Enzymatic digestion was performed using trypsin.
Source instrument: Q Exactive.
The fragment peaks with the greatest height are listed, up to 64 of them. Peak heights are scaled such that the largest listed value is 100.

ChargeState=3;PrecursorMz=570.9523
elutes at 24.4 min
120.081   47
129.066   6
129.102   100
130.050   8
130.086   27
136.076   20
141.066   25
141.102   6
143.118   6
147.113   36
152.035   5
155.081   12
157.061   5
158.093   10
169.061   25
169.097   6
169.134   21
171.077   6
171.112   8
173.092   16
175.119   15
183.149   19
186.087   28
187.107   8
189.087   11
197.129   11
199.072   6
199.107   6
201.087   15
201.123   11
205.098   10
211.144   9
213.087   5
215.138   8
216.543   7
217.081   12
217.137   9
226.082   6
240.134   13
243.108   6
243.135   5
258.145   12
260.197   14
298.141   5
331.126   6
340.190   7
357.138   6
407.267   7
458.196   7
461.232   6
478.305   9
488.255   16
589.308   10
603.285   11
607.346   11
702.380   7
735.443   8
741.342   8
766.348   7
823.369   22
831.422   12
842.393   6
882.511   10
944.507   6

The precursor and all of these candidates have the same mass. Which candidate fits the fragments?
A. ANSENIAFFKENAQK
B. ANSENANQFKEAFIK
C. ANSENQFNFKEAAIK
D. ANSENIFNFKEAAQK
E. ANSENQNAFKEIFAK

It is B, ANSENANQFKEAFIK. Count of matched b and y ions: 2 for A, 8 for B, 3 for C, 2 for D and 6 for E.

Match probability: 0.99
Peak labels:
y1: 147.113
y2: 260.197
y3: 407.267
y4: 478.305
y5: 607.346
y6: 735.443
y7: 882.511
b2: 186.087
y1-H2O: 129.102
y1-NH3: 130.086
b2-NH3: 169.061
a2: 158.093
int. NSE: 331.126
Imm-F: 120.081